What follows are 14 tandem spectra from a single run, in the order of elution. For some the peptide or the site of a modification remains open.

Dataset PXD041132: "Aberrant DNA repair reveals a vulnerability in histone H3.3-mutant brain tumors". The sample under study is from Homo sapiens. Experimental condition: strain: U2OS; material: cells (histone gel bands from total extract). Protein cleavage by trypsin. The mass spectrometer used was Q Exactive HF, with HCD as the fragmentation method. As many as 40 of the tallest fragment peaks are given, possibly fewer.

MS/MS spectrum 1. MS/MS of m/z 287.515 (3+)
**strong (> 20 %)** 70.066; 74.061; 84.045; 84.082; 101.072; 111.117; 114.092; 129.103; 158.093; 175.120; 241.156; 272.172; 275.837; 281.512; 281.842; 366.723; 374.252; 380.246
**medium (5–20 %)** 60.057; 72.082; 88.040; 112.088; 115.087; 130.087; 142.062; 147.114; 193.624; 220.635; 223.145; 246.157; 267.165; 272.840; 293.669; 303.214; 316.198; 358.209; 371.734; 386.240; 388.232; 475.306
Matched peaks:
- y1^2+, 74.061
- imm. Q-17, 84.045
- imm. K-17, 84.082
- imm. Q, 101.072
- imm. R-17, 112.088
- y1-18, 129.103
- y1-17, 130.087
- y1, 147.114
- b3^2+, 193.624
- b2-17, 241.156
- p-18^3+, 281.512
- p-17^3+, 281.842
- y5-17^2+, 293.669
- y2, 303.214
- y6-17^2+, 371.734
- y3, 374.252
- y6^2+, 380.246
- b3, 386.240
- y4, 475.306
Match: TK(me2)QTARK 80%; another sequence or form 20%

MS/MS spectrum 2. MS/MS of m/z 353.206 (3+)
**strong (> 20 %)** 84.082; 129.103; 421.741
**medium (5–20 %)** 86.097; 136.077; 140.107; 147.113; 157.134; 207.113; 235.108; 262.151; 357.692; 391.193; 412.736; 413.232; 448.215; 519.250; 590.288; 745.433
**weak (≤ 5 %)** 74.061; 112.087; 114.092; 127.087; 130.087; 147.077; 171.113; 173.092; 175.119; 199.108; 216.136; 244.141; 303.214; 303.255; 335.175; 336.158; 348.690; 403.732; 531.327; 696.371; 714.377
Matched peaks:
- y1^2+, 74.061
- imm. K-17, 84.082
- imm. R-17, 112.087
- y1-18, 129.103
- y1-17, 130.087
- y1, 147.113
- b2-17, 199.108
- b2, 216.136
- y6-18^2+, 412.736
- y6-17^2+, 413.232
- y6^2+, 421.741
- int PERK(prop)E, 696.371
- y5, 745.433
Match: SKPERK(prop)EK 35%; another sequence or form 65%

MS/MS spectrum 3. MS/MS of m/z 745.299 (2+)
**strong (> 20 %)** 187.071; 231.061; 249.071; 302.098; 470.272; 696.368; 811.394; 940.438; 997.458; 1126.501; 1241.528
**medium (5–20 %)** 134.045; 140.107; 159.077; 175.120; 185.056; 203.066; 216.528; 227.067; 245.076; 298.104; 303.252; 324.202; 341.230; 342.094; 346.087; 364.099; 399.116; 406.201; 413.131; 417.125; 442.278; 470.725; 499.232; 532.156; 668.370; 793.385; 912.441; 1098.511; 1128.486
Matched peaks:
- y1, 134.045
- int EG-28, 159.077
- int EG, 187.071
- int ED-18, 227.067
- y2-18, 231.061
- int ED, 245.076
- y2, 249.071
- int DEG, 302.098
- b2-17, 324.202
- b2, 341.230
- y3-18, 346.087
- y3, 364.099
- b6^2+, 406.201
- int GEDD, 417.125
- a3, 442.278
- b3, 470.272
- b7^2+, 470.725
- b8^2+, 499.232
- y5-18, 532.156
- a5, 668.370
- b5, 696.368
- b6-18, 793.385
- b6, 811.394
- a7, 912.441
- b7, 940.438
- b8, 997.458
- a9, 1098.511
- b9, 1126.501
- b10, 1241.528
Match: (prop)-KREPEDEGEDDD 70%; K(prop)REPEDEGEDDD 15%
Same sequence; the site is what is uncertain.

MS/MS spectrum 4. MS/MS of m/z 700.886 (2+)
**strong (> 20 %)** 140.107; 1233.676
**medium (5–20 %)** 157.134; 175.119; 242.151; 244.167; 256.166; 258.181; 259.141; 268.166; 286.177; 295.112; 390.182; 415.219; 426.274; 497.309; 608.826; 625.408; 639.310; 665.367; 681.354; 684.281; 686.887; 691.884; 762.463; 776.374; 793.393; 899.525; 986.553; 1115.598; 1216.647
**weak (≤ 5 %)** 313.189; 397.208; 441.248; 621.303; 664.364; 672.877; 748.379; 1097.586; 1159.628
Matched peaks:
- a1, 157.134
- y1, 175.119
- b2, 256.166
- int AIQ, 313.189
- b4, 497.309
- y11^2+, 608.826
- b5, 625.408
- p-18^2+, 691.884
- y7, 776.374
- y11, 1216.647
Match: K(prop)AIQKGNMEVAR 40%; another sequence or form 60%

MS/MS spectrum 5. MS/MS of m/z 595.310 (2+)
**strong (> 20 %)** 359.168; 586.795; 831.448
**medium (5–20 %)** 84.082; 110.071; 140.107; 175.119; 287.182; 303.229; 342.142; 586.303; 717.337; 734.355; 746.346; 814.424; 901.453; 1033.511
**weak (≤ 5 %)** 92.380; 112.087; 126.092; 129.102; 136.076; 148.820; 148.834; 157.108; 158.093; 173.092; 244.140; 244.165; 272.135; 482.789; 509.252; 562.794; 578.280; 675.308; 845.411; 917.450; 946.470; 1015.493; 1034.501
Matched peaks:
- imm. R-17, 112.087
- y1-18, 157.108
- y1-17, 158.093
- y1, 175.119
- b2, 244.140
- y2-17, 272.135
- b3-17, 342.142
- b3, 359.168
- p-18^2+, 586.303
- p-17^2+, 586.795
- b6, 717.337
- y6-17, 814.424
- y6, 831.448
- b7, 901.453
- y7, 946.470
- b8, 1015.493
- y8, 1033.511
Match: RSDPNFK(prop)NR 90%
Explained intensity: 74%
Order taken from the database: P4-F6

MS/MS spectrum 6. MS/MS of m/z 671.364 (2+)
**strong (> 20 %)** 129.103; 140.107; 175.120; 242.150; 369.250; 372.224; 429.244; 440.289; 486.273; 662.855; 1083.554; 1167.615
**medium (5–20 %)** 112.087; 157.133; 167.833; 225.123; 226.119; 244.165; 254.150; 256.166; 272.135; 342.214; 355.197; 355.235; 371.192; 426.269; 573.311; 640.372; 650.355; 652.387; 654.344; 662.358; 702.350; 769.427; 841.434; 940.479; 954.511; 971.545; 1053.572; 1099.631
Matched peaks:
- imm. R-17, 112.087
- y1, 175.120
- b2-17, 225.123
- b2, 242.150
- y2-17, 272.135
- b3, 371.192
- y8^2+, 486.273
- y5, 573.311
- b5, 640.372
- p-18^2+, 662.358
- p-17^2+, 662.855
- y6, 702.350
- b6, 769.427
- y7-17, 841.434
- b8, 940.479
- y8-17, 954.511
- y8, 971.545
- b9, 1053.572
- y9-17, 1083.554
- b10, 1167.615
Match: GK(prop)ELRENGINR 90%
Explained intensity: 45%
Order taken from the database: G1-K2, L4-R5, N7-G8

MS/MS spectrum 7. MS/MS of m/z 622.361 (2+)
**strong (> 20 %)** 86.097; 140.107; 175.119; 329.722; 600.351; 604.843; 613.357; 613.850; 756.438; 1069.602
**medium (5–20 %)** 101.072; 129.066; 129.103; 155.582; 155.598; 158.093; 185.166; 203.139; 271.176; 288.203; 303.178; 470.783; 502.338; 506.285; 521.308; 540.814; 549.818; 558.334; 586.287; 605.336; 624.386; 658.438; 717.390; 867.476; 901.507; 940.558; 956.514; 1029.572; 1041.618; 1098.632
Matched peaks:
- imm. L/I, 86.097
- a2, 101.072
- b2, 129.066
- a3, 158.093
- y1, 175.119
- y2-17, 271.176
- y2, 288.203
- y5^2+, 329.722
- y7-17^2+, 470.783
- y4, 502.338
- y8-17^2+, 521.308
- y9-17^2+, 549.818
- y9^2+, 558.334
- b6, 586.287
- p-18^2+, 613.357
- p-17^2+, 613.850
- y5, 658.438
- y6-17, 756.438
- y7-17, 940.558
- b9, 956.514
- y8-17, 1041.618
- b10, 1069.602
- y9-17, 1098.632
Match: GAGTK(prop)DRTLIR 90%
Explained intensity: 68%
Order taken from the database: G1-A2, G3-D6, T8-L9

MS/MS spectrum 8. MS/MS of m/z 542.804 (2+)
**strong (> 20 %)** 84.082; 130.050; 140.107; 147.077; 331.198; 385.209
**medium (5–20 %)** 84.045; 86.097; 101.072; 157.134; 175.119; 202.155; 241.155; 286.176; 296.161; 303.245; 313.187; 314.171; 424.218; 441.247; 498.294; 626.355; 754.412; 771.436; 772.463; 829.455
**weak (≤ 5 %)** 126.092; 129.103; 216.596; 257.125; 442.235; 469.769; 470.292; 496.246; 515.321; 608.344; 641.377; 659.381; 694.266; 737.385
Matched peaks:
- imm. E-18, 84.045
- imm. K-17, 84.082
- imm. L/I, 86.097
- imm. Q, 101.072
- y1-17, 130.050
- y1, 147.077
- a1, 157.134
- int QQ, 257.125
- a2, 286.176
- b2-18, 296.161
- y2-18, 313.187
- b2, 314.171
- y2, 331.198
- b3, 385.209
- y3-18, 441.247
- y3-17, 442.235
- b7^2+, 469.769
- b4, 498.294
- b5-18, 608.344
- b5, 626.355
- b6-17, 737.385
- b6, 754.412
- y6, 771.436
Match: (prop)-KEALQQK(prop)Q 50%; K(prop)EALQQK(prop)Q 35%; another sequence or form 15%
Same sequence; the site is what is uncertain.

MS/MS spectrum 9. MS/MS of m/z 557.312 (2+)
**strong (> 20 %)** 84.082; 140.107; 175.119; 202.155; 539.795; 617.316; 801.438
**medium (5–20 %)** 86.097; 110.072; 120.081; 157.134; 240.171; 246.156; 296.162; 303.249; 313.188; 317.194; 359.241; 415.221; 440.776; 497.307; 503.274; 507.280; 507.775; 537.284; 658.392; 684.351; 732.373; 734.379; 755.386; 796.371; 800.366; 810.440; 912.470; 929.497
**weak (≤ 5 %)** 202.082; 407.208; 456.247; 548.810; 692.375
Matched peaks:
- a1, 157.134
- y1, 175.119
- y2, 246.156
- b2-17, 296.162
- b2, 313.188
- y3, 317.194
- b3, 497.307
- y4, 503.274
- y5, 617.316
- y6, 801.438
- y7-17, 912.470
- y7, 929.497
Match: K(prop)QK(prop)NWAAR 75%; (prop)-KQK(prop)NWAAR 15%
Same sequence; the site is what is uncertain.

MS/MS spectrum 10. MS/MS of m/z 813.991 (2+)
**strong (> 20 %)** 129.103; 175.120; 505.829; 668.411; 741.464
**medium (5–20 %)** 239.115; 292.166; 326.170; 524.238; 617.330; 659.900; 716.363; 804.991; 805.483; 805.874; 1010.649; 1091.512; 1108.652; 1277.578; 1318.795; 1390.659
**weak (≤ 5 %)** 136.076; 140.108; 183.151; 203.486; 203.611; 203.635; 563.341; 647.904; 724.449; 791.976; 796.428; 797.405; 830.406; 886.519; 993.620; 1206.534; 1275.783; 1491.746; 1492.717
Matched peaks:
- imm. Y, 136.076
- y1, 175.120
- b2, 292.166
- int PLD, 326.170
- y7^2+, 505.829
- y8^2+, 563.341
- b5, 617.330
- y10-17^2+, 659.900
- y10^2+, 668.411
- y5, 741.464
- p-18^2+, 804.991
- p-17^2+, 805.483
- b7, 886.519
- y7-17, 993.620
- y7, 1010.649
- y8-17, 1108.652
- y10-17, 1318.795
Match: YKPLDLRPK(prop)K(prop)TR 40%; another sequence or form 60%

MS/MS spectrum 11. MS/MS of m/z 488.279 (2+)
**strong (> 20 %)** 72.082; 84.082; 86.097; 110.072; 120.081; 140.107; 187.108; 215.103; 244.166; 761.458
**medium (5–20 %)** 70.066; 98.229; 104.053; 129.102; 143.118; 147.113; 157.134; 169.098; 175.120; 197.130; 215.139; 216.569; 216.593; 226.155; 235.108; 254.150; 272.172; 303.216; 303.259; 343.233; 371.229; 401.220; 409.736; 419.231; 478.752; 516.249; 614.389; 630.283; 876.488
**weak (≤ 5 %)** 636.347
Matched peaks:
- imm. P, 70.066
- imm. V, 72.082
- imm. K-17, 84.082
- imm. F, 120.081
- y1-18, 129.102
- y1, 147.113
- a2, 187.108
- int VP, 197.130
- b2, 215.103
- y2-18, 226.155
- int FS, 235.108
- y2, 244.166
- y3, 343.233
- int SK(prop)V, 371.229
- int FSK(prop)-18, 401.220
- int FSK(prop), 419.231
- y5, 614.389
- y6, 761.458
- y7, 876.488
Match: VDFSK(prop)VPK 90%
Explained intensity: 62%
Order taken from the database: S4-K5

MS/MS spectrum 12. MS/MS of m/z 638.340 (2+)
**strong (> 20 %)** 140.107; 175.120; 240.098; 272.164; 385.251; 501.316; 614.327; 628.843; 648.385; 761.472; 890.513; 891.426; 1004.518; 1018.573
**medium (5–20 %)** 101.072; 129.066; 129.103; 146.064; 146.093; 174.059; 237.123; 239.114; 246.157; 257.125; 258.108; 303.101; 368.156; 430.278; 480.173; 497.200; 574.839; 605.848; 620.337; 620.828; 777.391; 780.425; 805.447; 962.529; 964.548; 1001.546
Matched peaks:
- y1, 175.120
- b2, 272.164
- b3, 385.251
- y6, 614.327
- y7, 777.391
- b8, 891.426
- b9, 1004.518
Match: SK(prop)INYGGDIPR 90%
Explained intensity: 27%
Order taken from the database: S1-K2, G6-D8

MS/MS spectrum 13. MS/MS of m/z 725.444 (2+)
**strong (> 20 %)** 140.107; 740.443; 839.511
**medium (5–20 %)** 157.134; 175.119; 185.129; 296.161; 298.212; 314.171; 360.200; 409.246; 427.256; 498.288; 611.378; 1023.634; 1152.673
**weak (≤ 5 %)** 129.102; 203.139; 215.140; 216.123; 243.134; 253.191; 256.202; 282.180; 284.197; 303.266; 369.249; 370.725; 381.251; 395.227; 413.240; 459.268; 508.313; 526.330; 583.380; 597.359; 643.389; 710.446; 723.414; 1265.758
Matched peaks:
- a2, 157.134
- y1, 175.119
- b2, 185.129
- int LE-28, 215.140
- int LE, 243.134
- int K(prop)V-28, 256.202
- int PK(prop), 282.180
- int K(prop)V, 284.197
- int EK(prop)-18, 296.161
- b3, 298.212
- int EK(prop), 314.171
- y3, 360.200
- y6^2+, 370.725
- int K(prop)VP, 381.251
- int EK(prop)V-18, 395.227
- b4-18, 409.246
- int EK(prop)V, 413.240
- b4, 427.256
- y4, 459.268
- a5, 583.380
- b5, 611.378
- y5, 643.389
- b6, 710.446
- y6-17, 723.414
- y6, 740.443
- y7, 839.511
- y8, 1023.634
- y9, 1152.673
- y10, 1265.758
Match: LALEK(prop)VPK(prop)VGQR 90%
Explained intensity: 85%
Order taken from the database: L1-A2, G10-Q11

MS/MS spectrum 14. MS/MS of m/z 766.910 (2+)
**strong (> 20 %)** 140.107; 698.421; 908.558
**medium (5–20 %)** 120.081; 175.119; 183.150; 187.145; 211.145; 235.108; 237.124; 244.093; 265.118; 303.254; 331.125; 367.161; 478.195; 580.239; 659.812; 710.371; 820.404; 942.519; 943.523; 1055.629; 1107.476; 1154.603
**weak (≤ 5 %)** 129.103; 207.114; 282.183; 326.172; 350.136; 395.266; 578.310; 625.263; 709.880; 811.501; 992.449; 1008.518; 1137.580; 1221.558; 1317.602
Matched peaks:
- imm. F, 120.081
- y1, 175.119
- int PL-28, 183.150
- a2, 207.114
- int PL, 211.145
- b2, 235.108
- int DQ, 244.093
- int SDQ, 331.125
- b3, 350.136
- int PLK(prop), 395.266
- b4, 478.195
- b5, 625.263
- y5, 698.421
- y6, 811.501
- y7, 908.558
- y8, 1055.629
Match: FSDQFPLPLK(prop)ER 90%
Explained intensity: 57%
Order taken from the database: F1-S2, P8-E11